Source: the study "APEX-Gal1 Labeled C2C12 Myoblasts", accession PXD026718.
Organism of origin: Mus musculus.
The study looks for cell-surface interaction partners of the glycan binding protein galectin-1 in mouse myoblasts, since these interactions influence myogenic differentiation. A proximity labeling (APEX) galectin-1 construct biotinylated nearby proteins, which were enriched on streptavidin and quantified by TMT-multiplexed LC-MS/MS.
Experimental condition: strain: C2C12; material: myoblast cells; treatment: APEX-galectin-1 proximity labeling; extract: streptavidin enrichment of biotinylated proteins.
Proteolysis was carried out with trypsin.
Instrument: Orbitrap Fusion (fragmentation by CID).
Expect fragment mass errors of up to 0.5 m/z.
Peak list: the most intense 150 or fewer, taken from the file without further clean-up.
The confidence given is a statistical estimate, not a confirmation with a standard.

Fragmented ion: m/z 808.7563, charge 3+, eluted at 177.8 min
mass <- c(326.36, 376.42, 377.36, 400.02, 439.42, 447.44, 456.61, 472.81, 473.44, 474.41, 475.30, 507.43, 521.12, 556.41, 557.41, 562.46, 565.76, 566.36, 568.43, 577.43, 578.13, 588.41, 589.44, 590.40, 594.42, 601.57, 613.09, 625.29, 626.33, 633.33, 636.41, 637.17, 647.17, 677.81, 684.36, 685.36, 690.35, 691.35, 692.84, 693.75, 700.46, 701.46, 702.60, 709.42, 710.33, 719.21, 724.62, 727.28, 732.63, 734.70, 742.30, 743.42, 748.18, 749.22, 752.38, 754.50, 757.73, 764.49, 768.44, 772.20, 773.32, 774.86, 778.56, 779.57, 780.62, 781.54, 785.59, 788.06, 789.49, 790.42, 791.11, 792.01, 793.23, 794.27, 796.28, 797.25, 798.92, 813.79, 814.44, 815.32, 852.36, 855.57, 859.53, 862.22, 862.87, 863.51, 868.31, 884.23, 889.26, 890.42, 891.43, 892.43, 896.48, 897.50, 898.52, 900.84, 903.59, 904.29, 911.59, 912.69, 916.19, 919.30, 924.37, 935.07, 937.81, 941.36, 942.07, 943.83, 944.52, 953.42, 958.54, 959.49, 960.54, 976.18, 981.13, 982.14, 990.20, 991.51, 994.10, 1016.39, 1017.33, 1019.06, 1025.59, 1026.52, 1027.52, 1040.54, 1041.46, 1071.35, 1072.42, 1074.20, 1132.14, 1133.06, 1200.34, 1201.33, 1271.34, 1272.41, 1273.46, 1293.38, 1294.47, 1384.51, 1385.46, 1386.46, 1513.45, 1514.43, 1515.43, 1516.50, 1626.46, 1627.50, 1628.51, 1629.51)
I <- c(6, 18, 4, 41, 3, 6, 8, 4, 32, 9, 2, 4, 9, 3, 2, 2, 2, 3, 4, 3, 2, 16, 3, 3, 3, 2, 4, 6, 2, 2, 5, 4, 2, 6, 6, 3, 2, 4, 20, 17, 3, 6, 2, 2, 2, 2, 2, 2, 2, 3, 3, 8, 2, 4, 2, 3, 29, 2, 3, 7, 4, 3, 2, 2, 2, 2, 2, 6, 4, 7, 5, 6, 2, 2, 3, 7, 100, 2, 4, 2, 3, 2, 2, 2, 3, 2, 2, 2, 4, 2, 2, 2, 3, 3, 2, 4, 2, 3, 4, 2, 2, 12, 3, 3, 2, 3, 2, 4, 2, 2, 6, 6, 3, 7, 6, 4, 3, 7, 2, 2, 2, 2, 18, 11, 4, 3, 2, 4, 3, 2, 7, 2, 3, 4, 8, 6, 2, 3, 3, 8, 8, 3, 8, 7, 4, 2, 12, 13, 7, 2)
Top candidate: EYFGQFGEIEAIELPIDPK(+229.16)
Probability correct: 0.99
Molecular formula: C111[13C]4H171N22[15N]O34; Monoisotopic mass: 2423.2463 Da; Intensity explained: 49%; Backbone bonds with an ion: 13 of 18; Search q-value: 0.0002; From protein: Heterogeneous nuclear ribonucleoprotein A/B (Hnrnpab, Q99020); Neutral mass: 2423.247 Da; Stretches of unproven order: E1-Q5, E8-I9
Annotated peaks:
  376.42 y1
  473.44 y2
  588.41 y3
  701.46 y4
  400.02 y5++
  911.59 y6
  456.61 y6++
  1040.54 y7
  521.12 y7++
  798.92 y12++
  625.29 b5
  772.20 b6
  1071.35 b9
  1200.34 b10
  1271.34 b11
  1384.51 b12
  692.84 b12++
  757.73 b13++
  1626.46 b14
  919.30 b16++
  377.36 y1 isotope
  474.41 y2 isotope
  589.44 y3 isotope
  626.33 b5 isotope
  702.60 y4 isotope
  773.32 b6 isotope
  912.69 y6 isotope
  1041.46 y7 isotope
  1072.42 b9 isotope
  1272.41 b11 isotope
  1385.46 b12 isotope
  1627.50 b14 isotope